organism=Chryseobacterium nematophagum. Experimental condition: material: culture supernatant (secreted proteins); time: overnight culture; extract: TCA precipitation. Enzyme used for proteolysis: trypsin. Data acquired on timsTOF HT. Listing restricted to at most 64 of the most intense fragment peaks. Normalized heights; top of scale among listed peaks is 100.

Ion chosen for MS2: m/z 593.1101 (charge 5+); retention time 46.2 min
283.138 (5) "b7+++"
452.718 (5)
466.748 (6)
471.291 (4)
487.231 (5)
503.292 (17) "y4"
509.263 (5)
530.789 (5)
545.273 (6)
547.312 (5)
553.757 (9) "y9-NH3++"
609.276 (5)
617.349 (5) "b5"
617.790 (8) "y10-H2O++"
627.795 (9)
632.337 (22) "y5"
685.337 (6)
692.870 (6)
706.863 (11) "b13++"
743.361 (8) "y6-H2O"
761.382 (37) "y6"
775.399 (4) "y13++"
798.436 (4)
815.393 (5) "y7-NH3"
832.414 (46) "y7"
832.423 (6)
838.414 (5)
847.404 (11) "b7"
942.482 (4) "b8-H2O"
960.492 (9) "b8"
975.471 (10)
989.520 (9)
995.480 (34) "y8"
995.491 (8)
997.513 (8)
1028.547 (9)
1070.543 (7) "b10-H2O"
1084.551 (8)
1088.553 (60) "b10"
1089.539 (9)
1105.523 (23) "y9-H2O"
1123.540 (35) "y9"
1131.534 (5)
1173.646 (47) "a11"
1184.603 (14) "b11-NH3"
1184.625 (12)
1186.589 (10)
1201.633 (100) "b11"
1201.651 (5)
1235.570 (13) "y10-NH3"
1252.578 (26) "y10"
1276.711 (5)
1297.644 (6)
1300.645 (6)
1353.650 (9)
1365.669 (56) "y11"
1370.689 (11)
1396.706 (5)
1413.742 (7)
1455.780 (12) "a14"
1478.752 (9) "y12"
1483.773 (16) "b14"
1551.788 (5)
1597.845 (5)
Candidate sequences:
1) HITHKDDLAGIPNAILEQYAEEAKER (99%)
Mods: none; Molecular formula: C129H205N37O43; Share of listed intensity explained: 74%; Source protein: oligopeptidase A (D1632_06340, A0A3M7LB48); Residues: 183-208; Order not shown by the fragments: H1-K5, A9-G10, P12-N13, A23-R26